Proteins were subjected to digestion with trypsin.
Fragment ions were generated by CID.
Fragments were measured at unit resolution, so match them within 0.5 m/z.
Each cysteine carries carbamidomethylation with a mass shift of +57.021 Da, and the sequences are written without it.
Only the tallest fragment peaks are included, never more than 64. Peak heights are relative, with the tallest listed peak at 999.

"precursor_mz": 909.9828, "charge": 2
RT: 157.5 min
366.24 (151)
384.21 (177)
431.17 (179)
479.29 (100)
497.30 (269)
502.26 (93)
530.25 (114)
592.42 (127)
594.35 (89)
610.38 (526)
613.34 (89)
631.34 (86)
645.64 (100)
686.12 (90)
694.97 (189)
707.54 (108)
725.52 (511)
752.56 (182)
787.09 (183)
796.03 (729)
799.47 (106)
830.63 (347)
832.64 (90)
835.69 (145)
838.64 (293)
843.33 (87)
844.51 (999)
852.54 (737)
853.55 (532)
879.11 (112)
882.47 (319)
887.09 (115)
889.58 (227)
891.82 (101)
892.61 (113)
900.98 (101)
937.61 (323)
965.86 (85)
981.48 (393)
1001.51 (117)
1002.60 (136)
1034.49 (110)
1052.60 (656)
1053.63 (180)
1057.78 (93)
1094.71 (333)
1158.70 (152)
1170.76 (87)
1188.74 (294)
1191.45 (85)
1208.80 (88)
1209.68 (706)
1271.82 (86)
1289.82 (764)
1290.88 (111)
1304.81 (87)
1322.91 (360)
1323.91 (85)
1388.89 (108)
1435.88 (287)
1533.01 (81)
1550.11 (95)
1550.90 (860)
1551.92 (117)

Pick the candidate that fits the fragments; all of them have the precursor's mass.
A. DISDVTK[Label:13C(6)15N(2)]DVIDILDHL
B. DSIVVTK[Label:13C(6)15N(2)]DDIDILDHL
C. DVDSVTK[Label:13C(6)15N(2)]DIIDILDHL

A, i.e. DISDVTK[Label:13C(6)15N(2)]DVIDILDHL.

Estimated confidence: 0.99
Annotated peaks: 844.51 = b15++, 1550.90 = b14, 1289.82 = y11, 852.54 = y15++, 796.03 = y14++, 1209.68 = b11, 1052.60 = y9, 610.38 = y5, 725.52 = y6, 981.48 = b9, 1322.91 = b12, 1094.71 = b10, 937.61 = y8, 882.47 = b8, 1188.74 = y10, 838.64 = y7, 1435.88 = b13, 497.30 = y4, 694.97 = y12++, 752.56 = y13++, 1053.63 = y9 13C, 431.17 = b4, 384.21 = y3, 366.24 = y3-H2O, 592.42 = y5-H2O, 1551.92 = b14 13C, 530.25 = b5, 1290.88 = y11 13C, 1388.89 = y12, 707.54 = y6-H2O, 900.98 = parent-H2O++, 645.64 = y11++, 479.29 = y4-H2O, 502.26 = a5, 613.34 = b6-H2O, 1170.76 = y10-H2O, 1304.81 = b12-H2O, 631.34 = b6, 1271.82 = y11-H2O, 1323.91 = b12 13C